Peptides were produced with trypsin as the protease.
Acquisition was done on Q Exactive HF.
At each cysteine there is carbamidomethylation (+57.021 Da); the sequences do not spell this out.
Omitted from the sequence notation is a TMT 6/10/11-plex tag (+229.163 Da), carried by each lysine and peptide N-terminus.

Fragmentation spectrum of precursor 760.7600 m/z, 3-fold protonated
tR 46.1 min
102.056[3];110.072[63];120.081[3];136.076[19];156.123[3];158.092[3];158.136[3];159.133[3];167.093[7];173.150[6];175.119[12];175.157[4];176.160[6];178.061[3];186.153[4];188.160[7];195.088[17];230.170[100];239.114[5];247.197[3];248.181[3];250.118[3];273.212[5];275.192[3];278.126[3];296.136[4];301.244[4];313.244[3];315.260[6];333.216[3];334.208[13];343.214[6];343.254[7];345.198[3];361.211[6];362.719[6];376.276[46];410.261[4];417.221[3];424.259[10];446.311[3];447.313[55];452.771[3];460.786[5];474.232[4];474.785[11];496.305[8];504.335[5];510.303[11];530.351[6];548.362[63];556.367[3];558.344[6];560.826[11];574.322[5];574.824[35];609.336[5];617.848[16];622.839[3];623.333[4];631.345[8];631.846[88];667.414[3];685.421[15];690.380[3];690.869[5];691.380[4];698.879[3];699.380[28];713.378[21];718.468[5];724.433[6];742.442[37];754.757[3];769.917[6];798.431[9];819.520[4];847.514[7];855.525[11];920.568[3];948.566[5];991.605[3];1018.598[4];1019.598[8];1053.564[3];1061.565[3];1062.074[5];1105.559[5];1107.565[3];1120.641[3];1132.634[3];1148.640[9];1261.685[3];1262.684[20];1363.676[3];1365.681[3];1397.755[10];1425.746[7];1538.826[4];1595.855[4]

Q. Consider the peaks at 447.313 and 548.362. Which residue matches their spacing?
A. Taking the difference yields 101.049, in agreement with threonine (T), residue mass 101.048.

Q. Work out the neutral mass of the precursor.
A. 2279.258 Da, obtained as 3 × (m/z − 1.00728).

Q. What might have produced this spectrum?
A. MKETAENYLGHTAK
Certainty: 99%
Other candidates: nothing close

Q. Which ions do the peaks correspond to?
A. immonium E = 102.06 | immonium H = 110.07 | immonium Y = 136.08 | int(GH-CO) = 167.09 | int(GH) = 195.09 | intact tag = 230.17 | int(HT) = 239.11 | int(GHT-H2O) = 278.13 | int(GHT) = 296.14 | a1 = 333.22 | y4-H2O++ = 334.21 | y4++ = 343.21 | b1 = 361.21 | y5-H2O++ = 362.72 | y1 = 376.28 | b3++ = 424.26 | y2 = 447.31 | b4++ = 474.79 | b5++ = 510.30 | y3-H2O = 530.35 | y3 = 548.36 | b6++ = 574.82 | b7-H2O++ = 622.84 | b7-NH3++ = 623.33 | y9++ = 631.35 | b7++ = 631.85 | y4-H2O = 667.41 | y4 = 685.42 | b8++ = 713.38 | b2 = 718.47 | y5-H2O = 724.43 | y5 = 742.44 | prec-H2O+++ = 754.76 | b9++ = 769.92 | b10++ = 798.43 | a3 = 819.52 | b3 = 847.51 | y6 = 855.53 | a4 = 920.57 | b4 = 948.57 | a5 = 991.61 | y7 = 1018.60 | b5 = 1019.60 | a6 = 1120.64 | y8 = 1132.63 | b6 = 1148.64 | y9 = 1261.69 | b7 = 1262.68 | a8 = 1397.76 | b8 = 1425.75 | b9 = 1538.83 | b10 = 1595.86